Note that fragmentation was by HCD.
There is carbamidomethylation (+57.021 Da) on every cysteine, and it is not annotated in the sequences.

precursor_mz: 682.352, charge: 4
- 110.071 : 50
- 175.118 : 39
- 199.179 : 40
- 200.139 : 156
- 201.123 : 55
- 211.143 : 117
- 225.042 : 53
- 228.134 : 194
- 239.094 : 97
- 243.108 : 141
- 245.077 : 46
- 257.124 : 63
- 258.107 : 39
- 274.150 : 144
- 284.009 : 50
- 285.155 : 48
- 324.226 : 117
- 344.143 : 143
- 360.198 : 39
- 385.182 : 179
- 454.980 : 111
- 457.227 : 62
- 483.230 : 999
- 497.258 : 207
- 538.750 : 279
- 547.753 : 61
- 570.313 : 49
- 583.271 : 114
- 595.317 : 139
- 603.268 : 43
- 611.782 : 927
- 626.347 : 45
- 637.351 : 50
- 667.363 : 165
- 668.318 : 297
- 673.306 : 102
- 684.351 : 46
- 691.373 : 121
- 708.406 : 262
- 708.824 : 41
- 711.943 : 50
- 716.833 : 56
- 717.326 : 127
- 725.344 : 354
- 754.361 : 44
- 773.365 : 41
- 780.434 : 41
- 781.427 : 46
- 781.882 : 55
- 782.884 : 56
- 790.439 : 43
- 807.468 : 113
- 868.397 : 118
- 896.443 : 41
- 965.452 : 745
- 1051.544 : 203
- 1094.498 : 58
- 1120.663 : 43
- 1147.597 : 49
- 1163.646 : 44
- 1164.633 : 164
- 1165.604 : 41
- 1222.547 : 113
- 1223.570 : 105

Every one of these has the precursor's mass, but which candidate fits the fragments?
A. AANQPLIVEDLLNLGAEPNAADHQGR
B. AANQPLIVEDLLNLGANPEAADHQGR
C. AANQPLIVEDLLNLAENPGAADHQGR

Final answer: A, AANQPLIVEDLLNLGAEPNAADHQGR. Matching b and y ions: 22 for A, 19 for B and 16 for C.

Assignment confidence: secure
Annotation: H immonium at 110.071 | y1 at 175.118 | internal-LN-CO at 200.139 | internal-PL at 211.143 | internal-LN at 228.134 | internal-NQ at 243.108 | internal-ED at 245.077 | b3 at 257.124 | internal-GAE at 258.107 | internal-NLG at 285.155 | internal-PLI at 324.226 | internal-VED at 344.143 | y3 at 360.198 | b4 at 385.182 | internal-IVED at 457.227 | y9 2+ at 483.230 | y4 at 497.258 | y10-H2O 2+ at 538.750 | y10 2+ at 547.753 | y11 2+ at 583.271 | b6 at 595.317 | y12-NH3 2+ at 603.268 | y12 2+ at 611.782 | internal-PLIVED at 667.363 | y13 2+ at 668.318 | b7-NH3 at 691.373 | b7 at 708.406 | y14-NH3 2+ at 716.833 | y14 2+ at 725.344 | y7 at 754.361 | y15-NH3 2+ at 773.365 | y15 2+ at 781.882 | b8-NH3 at 790.439 | b8 at 807.468 | y8 at 868.397 | y9 at 965.452 | b10 at 1051.544 | y10 at 1094.498 | b11-NH3 at 1147.597 | b11 at 1164.633 | y12 at 1222.547